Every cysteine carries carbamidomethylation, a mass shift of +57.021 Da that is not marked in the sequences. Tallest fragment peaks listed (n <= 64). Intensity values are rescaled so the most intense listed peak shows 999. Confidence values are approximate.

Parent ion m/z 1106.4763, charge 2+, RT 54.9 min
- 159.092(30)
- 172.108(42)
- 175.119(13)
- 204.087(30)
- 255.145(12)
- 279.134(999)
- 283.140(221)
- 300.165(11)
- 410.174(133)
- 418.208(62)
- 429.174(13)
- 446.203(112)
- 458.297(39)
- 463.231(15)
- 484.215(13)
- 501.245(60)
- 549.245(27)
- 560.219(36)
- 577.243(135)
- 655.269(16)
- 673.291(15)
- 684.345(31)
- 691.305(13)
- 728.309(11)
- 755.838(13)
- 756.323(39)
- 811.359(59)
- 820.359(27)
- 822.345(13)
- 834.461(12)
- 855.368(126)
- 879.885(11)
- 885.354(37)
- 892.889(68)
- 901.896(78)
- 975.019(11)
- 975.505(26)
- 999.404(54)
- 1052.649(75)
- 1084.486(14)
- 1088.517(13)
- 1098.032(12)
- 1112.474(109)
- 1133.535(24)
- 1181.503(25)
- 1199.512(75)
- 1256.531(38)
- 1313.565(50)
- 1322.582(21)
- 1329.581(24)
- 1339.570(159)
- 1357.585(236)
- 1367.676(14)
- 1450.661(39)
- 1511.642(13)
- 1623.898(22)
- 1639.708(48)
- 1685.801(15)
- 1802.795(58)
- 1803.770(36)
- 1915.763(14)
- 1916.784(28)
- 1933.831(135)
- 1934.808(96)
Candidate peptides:
1. WMAEHTENLSGTPGQYMPY 99%
Formula: C98H138N24O31S2 | Calculated monoisotopic mass: 2210.9401 Da | Backbone bonds with an ion: 12 of 18 | Protein match: NADH dehydrogenase [ubiquinone] 1 alpha subcomplex subunit 12 (PSYICH_LOCUS12754, A0A9P0D4X7) | Residues: 108-126 | Taxon: Psylliodes chrysocephalus | Order taken from the database: W1-H5, P13-G14, P18-Y19
Fragment annotation: 159.09: imm. W, 279.13: y2, 283.14: PGQ internal, 410.17: y3, 446.20: PGQY internal, 577.24: PGQYM internal, 655.27: b5, 756.32: b6, 811.36: b15-H2O 2+, 820.36: b15 2+, 855.37: y7, 885.35: b7, 892.89: b16-H2O 2+, 901.90: b16 2+, 999.40: b8, 1084.49: a9, 1112.47: b9, 1181.50: b10-H2O, 1199.51: b10, 1256.53: b11, 1329.58: a12, 1339.57: b12-H2O, 1357.59: b12, 1511.64: b14, 1639.71: b15, 1802.80: b16, 1916.78: b17-NH3, 1933.83: b17

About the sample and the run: The sample comes from Psylliodes chrysocephalus. Experimental condition: material: whole body, adult females (pool of 4). Protein cleavage by trypsin. Acquisition details: instrument Q Exactive, fragmentation HCD.